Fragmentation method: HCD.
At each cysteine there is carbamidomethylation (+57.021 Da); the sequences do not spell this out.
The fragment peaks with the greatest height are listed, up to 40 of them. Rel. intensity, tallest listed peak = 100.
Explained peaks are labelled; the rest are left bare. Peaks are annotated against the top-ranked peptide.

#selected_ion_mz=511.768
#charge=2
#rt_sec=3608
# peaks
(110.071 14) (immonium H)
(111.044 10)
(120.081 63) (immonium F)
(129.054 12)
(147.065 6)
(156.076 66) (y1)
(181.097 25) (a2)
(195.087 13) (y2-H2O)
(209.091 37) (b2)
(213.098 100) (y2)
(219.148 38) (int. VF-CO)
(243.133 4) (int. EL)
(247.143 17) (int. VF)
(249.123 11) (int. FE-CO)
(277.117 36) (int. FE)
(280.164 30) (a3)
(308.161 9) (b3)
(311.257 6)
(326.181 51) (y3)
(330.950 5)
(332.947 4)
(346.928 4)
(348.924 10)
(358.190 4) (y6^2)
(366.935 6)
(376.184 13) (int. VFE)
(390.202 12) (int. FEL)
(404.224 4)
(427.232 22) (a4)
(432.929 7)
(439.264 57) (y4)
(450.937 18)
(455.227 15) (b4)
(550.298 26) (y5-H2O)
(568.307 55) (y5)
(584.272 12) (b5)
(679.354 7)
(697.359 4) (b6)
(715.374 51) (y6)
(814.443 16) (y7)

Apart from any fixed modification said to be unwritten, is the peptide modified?
Yes. Modification entry: cyclisation to pyroglutamate on the N-terminus.

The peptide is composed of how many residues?
The peptide has 9 residues.

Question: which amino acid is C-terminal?
The residue is histidine (H).

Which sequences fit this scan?
(-17.03)-QPVFELLGH [very high, 99%]